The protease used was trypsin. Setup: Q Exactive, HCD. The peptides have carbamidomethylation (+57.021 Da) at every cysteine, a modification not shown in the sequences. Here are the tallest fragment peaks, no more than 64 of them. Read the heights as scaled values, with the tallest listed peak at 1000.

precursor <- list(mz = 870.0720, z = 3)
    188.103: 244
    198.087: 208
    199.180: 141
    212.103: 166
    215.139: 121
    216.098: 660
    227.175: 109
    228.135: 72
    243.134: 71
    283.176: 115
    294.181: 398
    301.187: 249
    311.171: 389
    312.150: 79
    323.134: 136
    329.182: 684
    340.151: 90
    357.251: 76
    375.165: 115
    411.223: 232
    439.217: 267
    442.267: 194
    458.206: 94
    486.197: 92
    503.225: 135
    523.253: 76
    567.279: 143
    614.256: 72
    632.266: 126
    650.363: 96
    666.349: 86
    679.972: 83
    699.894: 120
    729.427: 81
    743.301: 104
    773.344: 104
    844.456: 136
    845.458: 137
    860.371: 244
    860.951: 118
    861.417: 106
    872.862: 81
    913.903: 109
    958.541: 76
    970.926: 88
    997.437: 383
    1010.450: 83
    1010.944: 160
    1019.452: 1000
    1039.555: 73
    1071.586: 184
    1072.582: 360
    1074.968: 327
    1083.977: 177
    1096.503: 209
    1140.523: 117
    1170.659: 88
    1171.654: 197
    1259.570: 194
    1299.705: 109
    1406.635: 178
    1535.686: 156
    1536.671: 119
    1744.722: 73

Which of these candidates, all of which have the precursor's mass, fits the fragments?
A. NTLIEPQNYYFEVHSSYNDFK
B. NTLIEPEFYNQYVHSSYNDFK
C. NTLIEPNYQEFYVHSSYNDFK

NTLIEPNYQEFYVHSSYNDFK, listed as C. Matches (b and y ions) = 14 for A, 14 for B and 17 for C.

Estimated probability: 99%
Interpreted peaks: 1019.452 [y16++] | 329.182 [b3] | 216.098 [b2] | 294.181 [y2] | 311.171 [b3-H2O] | 997.437 [y8] | 1074.968 [y17-H2O++] | 301.187 [a3] | 860.371 [y7] | 188.103 [a2] | 1096.503 [y9] | 198.087 [b2-H2O] | 1259.570 [y10] | 442.267 [b4] | 1406.635 [y11] | 1083.977 [y17++] | 212.103 [internal PN] | 1010.944 [y16-NH3++] | 1535.686 [y12] | 199.180 [internal LI-CO] | 503.225 [internal PNYQ] | 632.266 [internal PNYQE] | 215.139 [internal TL] | 1140.523 [y18++] | 375.165 [internal PNY] | 913.903 [y14++] | 227.175 [internal LI] | 773.344 [y6] | 970.926 [y15++] | 1010.450 [y16-H2O++] | 523.253 [y4] | 243.134 [internal IE]